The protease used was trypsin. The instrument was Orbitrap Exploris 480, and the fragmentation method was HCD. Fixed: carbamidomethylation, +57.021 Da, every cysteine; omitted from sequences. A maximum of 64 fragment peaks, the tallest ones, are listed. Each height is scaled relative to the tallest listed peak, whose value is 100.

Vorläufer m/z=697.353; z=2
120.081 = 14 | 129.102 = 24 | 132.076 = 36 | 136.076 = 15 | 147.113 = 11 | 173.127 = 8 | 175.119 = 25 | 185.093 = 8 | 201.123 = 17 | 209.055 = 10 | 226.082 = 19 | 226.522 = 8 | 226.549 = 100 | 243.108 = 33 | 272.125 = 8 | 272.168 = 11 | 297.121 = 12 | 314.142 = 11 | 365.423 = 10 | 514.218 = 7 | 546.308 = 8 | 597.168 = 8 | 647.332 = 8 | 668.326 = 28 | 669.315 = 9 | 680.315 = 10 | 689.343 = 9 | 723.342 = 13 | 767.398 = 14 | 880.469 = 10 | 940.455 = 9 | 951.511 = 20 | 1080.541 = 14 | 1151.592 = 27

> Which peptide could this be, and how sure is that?
NQAEALVYQTEK
Reliability: almost certain

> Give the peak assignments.
243.11 b2; 668.33 y5; 1151.59 y10; 129.10 y1-18; 951.51 y8; 226.08 b2-17; 136.08 imm Y; 767.40 y6; 1080.54 y9; 297.12 b3-17; 314.14 b3; 147.11 y1; 880.47 y7; 272.13 int AEA; 514.22 b5

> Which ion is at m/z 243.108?
The peak at m/z 243.108 is assigned to b2, which represents the first 2 residues (NQ), charge 1+.